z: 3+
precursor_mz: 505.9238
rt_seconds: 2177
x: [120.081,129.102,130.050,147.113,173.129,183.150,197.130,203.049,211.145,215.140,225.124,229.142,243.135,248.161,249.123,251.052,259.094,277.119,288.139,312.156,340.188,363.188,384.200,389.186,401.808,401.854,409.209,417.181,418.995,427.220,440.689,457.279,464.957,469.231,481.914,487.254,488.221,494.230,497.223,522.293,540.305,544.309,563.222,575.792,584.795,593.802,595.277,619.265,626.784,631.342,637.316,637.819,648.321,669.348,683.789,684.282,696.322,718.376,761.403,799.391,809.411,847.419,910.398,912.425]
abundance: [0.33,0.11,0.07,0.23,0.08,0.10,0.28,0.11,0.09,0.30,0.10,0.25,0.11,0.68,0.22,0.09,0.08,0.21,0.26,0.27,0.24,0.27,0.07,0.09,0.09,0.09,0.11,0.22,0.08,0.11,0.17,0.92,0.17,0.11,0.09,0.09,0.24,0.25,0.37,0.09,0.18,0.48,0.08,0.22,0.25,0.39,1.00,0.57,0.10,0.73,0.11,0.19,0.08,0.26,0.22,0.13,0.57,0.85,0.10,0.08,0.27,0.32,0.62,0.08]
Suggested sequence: ELSPLQ(deam)ESSSPGGVK, probability 99%
Mods: deamidation on Q6
Calculated monoisotopic mass: 1514.7464 Da
Cleavages seen: 10 of 14
Protein match: Myosin light chain kinase 3 (MYLK3, Q32MK0)
Position in protein: 399-413
Taxon: Homo sapiens
Peak annotations:
129.102,y1-H2O
147.113,y1
215.140,a2
225.124,b2-H2O
229.142,y5++
243.135,b2
312.156,b3-H2O
340.188,internal-PLQ(deam)
409.209,b4-H2O
427.220,b4
457.279,y5
469.231,internal-PLQ(deam)E
522.293,b5-H2O
540.305,b5
544.309,y6
584.795,y12-H2O++
593.802,y12++
631.342,y7
637.316,y13++
669.348,b6
718.376,y8
847.419,y9

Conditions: The material is from Homo sapiens. The digesting enzyme was trypsin. Precursors were fragmented using HCD.